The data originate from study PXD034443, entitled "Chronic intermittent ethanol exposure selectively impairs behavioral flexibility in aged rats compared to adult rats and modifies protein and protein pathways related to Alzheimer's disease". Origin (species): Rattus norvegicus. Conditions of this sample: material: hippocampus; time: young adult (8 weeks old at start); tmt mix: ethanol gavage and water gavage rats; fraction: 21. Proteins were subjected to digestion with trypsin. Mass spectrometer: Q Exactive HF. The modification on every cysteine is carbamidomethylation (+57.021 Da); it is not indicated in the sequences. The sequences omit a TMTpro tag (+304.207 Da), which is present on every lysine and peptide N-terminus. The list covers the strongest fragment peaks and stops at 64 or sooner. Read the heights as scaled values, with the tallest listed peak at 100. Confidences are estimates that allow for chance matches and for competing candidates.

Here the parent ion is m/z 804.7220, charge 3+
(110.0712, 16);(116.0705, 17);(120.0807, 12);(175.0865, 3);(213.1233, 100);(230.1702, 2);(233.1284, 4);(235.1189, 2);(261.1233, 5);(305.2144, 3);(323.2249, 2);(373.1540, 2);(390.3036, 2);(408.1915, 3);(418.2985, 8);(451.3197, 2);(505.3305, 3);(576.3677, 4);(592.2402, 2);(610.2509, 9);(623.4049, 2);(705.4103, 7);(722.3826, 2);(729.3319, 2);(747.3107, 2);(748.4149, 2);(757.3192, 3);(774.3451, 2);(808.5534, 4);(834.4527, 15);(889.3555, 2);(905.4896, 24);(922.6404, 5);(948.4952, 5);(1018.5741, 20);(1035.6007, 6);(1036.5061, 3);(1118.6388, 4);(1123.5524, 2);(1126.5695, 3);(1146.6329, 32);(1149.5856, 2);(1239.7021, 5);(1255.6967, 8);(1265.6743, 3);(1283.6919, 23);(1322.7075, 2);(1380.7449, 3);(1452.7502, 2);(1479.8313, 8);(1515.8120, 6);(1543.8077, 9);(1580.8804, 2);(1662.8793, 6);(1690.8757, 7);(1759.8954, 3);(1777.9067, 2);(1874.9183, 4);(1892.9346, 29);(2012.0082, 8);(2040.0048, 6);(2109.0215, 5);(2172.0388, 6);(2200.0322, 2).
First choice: ISAEEALQHPYFSDFCPP
ID confidence: high
Alternatives: none found
Monoisotopic mass: 2411.1428 Da; Precursor mass error: +0.6 ppm; Matched intensity: 84%; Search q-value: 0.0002; Protein match: Cyclin-dependent kinase 5 (Cdk5, Q03114); Position in protein: 275-292; Organism: Rattus norvegicus; Measured neutral mass: 2411.144 Da
Assigned peaks:
213.1233  y2
1146.6329  b8
1892.9346  b14
905.4896  b6
1283.6919  b9
1018.5741  b7
116.0705  y1
110.0712  immonium H
834.4527  b5
120.0807  immonium F
1543.8077  b11
610.2509  internal PYFSD
418.2985  b1
1255.6967  a9
2012.0082  a15
705.4103  b4
1690.8757  b12
2040.0048  b15
2172.0388  a16
1515.8120  a11
1662.8793  a12
261.1233  internal PY
1874.9183  b14-H2O
576.3677  b3
1118.6388  a8
233.1284  internal PY-CO
1759.8954  b13-H2O
757.3192  internal PYFSDF
1380.7449  b10
408.1915  internal PYF
505.3305  b2
305.2144  intact tag
1265.6743  b9-H2O
235.1189  internal HP
373.1540  y3
390.3036  a1
1777.9067  b13
2200.0322  b16